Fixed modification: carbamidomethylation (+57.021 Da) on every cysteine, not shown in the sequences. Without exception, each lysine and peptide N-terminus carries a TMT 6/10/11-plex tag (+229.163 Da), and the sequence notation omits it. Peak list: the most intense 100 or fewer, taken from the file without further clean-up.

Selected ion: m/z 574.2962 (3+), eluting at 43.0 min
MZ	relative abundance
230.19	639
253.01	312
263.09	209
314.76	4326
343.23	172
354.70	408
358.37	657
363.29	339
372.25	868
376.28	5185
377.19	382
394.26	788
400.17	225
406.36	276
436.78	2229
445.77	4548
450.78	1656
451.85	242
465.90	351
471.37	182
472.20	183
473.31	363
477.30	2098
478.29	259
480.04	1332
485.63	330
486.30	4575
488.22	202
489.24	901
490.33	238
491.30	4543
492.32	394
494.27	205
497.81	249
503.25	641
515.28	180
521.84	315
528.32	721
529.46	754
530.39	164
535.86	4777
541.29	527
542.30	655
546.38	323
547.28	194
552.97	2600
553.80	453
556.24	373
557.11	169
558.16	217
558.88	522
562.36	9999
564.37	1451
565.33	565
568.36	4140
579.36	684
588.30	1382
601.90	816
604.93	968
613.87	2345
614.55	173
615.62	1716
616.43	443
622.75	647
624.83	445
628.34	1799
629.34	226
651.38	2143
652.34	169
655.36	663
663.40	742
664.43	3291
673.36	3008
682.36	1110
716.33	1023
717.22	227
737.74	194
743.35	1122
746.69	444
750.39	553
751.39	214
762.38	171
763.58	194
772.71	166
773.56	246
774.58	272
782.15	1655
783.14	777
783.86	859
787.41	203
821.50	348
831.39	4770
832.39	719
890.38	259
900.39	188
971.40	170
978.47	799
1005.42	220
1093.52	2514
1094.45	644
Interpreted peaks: y3(2+) = 314.76; y4(2+) = 372.25; y1 = 376.28; y1 M+1 = 377.19; y5-18(2+) = 436.78; y5(2+) = 445.77; y2-18 = 473.31; b2 = 489.24; b2 M+1 = 490.33; y2 = 491.30; y2 M+1 = 492.32; y6(2+) = 503.25; precursor-18(3+) = 568.36; b3 = 588.30; b8(2+) = 615.62; y3 = 628.34; y3 M+1 = 629.34; b9-18(2+) = 664.43; b9(2+) = 673.36; y9(2+) = 682.36; b4 = 716.33; b4 M+1 = 717.22; y4 = 743.35; b5 = 831.39; b5 M+1 = 832.39; y5 = 890.38; b6 = 978.47; y6 = 1005.42; b7 = 1093.52; b7 M+1 = 1094.45
Putative IDs:
* QMVQDFDHDK (confident)
Precursor error: +0.7 ppm | Intensity explained: 48% | Taxon: Homo sapiens | Residues whose order the peaks leave open: none

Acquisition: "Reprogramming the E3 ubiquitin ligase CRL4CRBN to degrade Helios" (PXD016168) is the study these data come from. Sample: Homo sapiens. Sample details: run type: fraction series; strain: Jurkat; material: cells; health: T-cell acute lymphoblastic leukemia cell line; time: 4 hours; tmt channels: vehicle (DMSO) x3, ALV1 1 µM, ALV2 1 µM; fraction: 5. Enzyme: trypsin. Spectra from Orbitrap Fusion Lumos, fragmentation method CID. Fragment tolerance: 0.5 m/z.